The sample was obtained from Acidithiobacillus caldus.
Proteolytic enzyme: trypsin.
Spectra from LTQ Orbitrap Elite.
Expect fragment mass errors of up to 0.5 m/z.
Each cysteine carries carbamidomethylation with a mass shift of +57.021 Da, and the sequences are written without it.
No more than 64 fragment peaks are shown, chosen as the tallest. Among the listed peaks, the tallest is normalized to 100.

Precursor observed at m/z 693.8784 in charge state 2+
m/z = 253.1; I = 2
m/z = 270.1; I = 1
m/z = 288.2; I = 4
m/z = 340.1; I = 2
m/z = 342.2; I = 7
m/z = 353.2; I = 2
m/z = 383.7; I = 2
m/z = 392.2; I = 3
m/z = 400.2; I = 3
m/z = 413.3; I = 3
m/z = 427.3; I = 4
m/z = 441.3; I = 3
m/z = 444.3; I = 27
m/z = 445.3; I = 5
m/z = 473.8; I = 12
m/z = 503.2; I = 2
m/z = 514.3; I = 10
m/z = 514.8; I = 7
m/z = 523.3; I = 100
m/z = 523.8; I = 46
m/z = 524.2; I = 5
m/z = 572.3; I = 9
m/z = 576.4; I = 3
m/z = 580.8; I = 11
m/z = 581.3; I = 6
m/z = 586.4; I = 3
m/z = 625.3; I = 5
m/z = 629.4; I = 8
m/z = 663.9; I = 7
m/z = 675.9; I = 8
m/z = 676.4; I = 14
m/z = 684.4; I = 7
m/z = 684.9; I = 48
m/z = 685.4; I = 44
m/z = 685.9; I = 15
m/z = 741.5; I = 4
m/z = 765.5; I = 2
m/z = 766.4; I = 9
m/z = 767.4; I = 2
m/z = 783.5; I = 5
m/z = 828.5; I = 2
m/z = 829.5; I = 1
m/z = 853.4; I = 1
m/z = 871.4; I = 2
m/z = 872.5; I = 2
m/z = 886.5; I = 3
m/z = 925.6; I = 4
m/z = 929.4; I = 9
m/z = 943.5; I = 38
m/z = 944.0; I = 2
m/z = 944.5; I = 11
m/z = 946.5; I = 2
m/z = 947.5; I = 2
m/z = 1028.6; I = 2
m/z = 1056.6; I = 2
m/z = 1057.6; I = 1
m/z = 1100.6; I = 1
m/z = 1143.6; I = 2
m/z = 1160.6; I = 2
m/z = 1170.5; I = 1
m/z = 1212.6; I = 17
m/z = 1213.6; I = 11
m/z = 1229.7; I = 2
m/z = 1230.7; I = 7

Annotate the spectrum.
* 342.2 = b3
* 392.2 = y6++
* 413.3 = a4
* 427.3 = y3-NH3
* 441.3 = b4
* 444.3 = y3
* 445.3 = y3 M+1
* 473.8 = y7++
* 514.3 = y8-H2O++
* 523.3 = y8++
* 576.4 = a5
* 580.8 = y9++
* 586.4 = b5-H2O
* 629.4 = y5-NH3
* 684.9 = p-H2O++
* 741.5 = b6
* 765.5 = y6-H2O
* 766.4 = y6-NH3
* 767.4 = y6-NH3 M+1
* 783.5 = y6
* 828.5 = b7
* 829.5 = b7 M+1
* 925.6 = b8-H2O
* 929.4 = y7-NH3
* 943.5 = b8
* 946.5 = y7
* 1056.6 = b9
* 1057.6 = b9 M+1
* 1143.6 = y9-NH3
* 1160.6 = y9
* 1212.6 = b10
* 1213.6 = b10 M+1

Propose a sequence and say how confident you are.
- IIDVYHSDLRR (very high, 99%)

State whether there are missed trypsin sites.
No cut occurred after R10, so the count is 1.

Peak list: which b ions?
b3, b4, b6, b7, b8, b9 and b10.

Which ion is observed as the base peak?
mz=523.3; ion=y8++; description=the last 8 residues (VYHSDLRR), charge 2+

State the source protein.
Type I glyceraldehyde-3-phosphate dehydrogenase (BAE27_14765, A0A1E7YJ75), residues 191 to 201 (shared; other genes: 1).